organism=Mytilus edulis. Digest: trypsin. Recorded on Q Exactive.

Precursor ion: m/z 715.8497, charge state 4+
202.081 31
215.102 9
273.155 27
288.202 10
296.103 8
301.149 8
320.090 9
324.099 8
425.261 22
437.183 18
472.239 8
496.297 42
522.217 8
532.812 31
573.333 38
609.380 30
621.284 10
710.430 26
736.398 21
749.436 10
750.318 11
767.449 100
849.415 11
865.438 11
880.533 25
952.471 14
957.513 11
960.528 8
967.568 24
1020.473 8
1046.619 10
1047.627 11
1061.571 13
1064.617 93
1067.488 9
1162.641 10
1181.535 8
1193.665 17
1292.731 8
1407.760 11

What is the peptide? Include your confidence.
SGGVDNGM[+15.9949]DVVDYKDVEPSLGTLAHIR
Certainty: very high

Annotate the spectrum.
- b3, 202.08
- internal VD, 215.10
- a4, 273.16
- y2, 288.20
- b4, 301.15
- internal GM[+15.9949]D, 320.09
- y3, 425.26
- internal KDVE, 472.24
- y4, 496.30
- internal DYKD, 522.22
- y10^2+, 532.81
- y5, 609.38
- y6, 710.43
- y7-18, 749.44
- y7, 767.45
- y8, 880.53
- y9, 967.57
- y10, 1064.62
- y11, 1193.67
- y12, 1292.73
- y13, 1407.76

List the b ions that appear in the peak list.
b3 and b4.

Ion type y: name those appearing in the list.
y2, y3, y4, y5, y6, y7, y8, y9, y10, y11, y12 and y13.

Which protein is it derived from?
SLC3A1 (MEDL_48134, A0A8S3TWK2), residues 175 to 201; it is shared, with other genes numbering 1.

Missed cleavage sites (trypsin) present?
The peptide has 1, after K14.